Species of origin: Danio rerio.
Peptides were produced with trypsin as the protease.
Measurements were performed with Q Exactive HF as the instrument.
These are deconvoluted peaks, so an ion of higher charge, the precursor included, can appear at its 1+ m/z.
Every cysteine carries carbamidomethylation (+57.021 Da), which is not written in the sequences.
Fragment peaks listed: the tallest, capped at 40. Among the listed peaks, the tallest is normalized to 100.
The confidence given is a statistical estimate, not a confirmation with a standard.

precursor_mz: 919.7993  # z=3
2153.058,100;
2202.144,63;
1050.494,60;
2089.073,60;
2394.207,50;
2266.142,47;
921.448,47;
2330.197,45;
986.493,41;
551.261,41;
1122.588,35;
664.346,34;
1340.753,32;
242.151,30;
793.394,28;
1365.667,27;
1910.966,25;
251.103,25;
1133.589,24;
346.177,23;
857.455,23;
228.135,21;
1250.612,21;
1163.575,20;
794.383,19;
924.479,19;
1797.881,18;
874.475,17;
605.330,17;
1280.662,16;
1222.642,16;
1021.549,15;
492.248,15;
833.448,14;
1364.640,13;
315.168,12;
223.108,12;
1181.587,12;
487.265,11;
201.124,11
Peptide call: unassigned